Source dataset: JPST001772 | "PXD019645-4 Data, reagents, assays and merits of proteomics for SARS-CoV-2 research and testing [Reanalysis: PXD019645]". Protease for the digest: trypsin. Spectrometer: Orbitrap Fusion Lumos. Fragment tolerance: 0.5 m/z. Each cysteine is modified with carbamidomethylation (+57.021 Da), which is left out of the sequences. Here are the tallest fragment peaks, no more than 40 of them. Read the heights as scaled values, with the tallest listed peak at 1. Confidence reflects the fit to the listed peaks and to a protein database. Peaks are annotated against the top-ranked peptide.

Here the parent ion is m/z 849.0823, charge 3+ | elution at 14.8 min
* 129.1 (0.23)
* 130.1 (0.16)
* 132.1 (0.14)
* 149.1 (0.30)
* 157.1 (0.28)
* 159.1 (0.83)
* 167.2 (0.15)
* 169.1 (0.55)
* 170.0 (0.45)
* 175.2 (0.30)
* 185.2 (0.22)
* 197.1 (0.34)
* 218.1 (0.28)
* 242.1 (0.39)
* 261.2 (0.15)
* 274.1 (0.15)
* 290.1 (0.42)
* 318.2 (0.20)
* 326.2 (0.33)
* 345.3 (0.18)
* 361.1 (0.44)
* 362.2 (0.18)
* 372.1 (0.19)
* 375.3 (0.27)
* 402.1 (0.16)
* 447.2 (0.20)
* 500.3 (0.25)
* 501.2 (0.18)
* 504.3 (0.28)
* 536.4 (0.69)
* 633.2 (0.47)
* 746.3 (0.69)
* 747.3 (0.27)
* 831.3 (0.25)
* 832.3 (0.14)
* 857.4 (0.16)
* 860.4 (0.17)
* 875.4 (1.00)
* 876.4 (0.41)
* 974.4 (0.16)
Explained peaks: 175.2 is y1 +R, 375.3 is y3 +SL, 504.3 is y4 +E, 633.2 is y5 +E, 746.3 is y6 +L, 875.4 is y7 +E, 974.4 is y8 +V, 536.4 is y9++ +P, 318.2 is b2 +WM, 447.2 is b3 +E, 157.1 is y1-H2O, 857.4 is y7-H2O, 500.3 is b4-H2O, 290.1 is a2, 159.1 is imm. W, 747.3 is y6 M+1, 876.4 is y7 M+1
Proposed sequence: WMEACLKEELPSPVELEESLR (high)
Modified residues: only the fixed ones
Formula: C111H177N27O37S2
Calculated mass: 2544.2240 Da
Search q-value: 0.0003
Neutral mass: 2544.225 Da